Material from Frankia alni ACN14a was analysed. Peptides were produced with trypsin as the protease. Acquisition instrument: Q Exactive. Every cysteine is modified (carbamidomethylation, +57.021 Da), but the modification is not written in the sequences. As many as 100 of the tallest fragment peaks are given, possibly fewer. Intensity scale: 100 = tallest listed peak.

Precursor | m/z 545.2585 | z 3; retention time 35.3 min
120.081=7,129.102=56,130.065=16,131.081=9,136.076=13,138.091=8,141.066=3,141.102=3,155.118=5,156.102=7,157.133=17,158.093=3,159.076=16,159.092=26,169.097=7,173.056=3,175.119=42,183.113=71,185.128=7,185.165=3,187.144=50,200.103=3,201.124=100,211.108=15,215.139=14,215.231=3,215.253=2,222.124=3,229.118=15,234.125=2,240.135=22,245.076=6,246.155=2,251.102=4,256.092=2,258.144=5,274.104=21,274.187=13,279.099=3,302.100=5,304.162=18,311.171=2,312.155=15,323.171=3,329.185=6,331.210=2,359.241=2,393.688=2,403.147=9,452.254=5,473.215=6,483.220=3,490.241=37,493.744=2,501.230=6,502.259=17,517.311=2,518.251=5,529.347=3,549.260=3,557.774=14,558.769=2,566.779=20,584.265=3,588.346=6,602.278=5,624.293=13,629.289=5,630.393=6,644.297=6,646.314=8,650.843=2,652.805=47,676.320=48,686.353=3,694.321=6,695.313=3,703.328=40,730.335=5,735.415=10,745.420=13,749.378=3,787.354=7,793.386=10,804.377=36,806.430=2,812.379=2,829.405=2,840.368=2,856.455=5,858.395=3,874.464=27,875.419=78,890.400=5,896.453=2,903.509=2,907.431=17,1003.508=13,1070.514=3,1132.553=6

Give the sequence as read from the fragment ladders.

The precursor m/z of 545.2585 at charge 3+ translates to a neutral mass of 1632.754 Da.

y ions in order from the C-terminus, measured from water plus a proton (19.018):
y1 175.119: +156.101 = R
y2 304.162: +129.043 = E
y3 490.241: +186.079 = W
y4 676.320: +186.079 = W
y5 804.377: +128.057 = Q
y6 875.419: +71.042 = A
y7 1003.508: +128.089 = K
y8 1132.553: +129.045 = E
MH+ minus the last y ion: 501.21 = residues not identified by this step

What the steps support is (501.21 Da)EKAQWWER; they leave the rest open.

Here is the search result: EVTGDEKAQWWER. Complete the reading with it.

501.21: EVTGD, 501.207 by calculation
The peptide's calculated mass is 1632.753 Da.

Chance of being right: 99%
Ion assignments: 131.081 [internal TG-CO]; 141.066 [internal TG-H2O]; 158.093 [y1-NH3+]; 159.076 [internal TG]; 159.092 [immonium W]; 173.056 [internal GD]; 175.119 [y1+]; 200.103 [internal AQ]; 201.124 [a2+]; 211.108 [b2-H2O+]; 229.118 [b2+]; 240.135 [internal EK-H2O]; 245.076 [internal DE]; 256.092 [internal TGD-H2O]; 258.144 [internal EK]; 274.104 [internal TGD]; 302.100 [internal GDE]; 304.162 [y2+]; 312.155 [b3-H2O+]; 393.688 [y5-H2O++]; 403.147 [internal TGDE]; 473.215 [y3-NH3+]; 490.241 [y3+]; 493.744 [y7-NH3++]; 502.259 [y7++]; 557.774 [y8-H2O++]; 566.779 [y8++]; 624.293 [y9++]; 644.297 [y10-NH3++]; 652.805 [y10++]; 676.320 [y4+]; 694.321 [y11-H2O++]; 703.328 [y11++]; 730.335 [b12++]; 787.354 [y5-NH3+]; 804.377 [y5+]; 812.379 [b8-H2O+]; 858.395 [y6-NH3+]; 875.419 [y6+]; 1003.508 [y7+]; 1132.553 [y8+]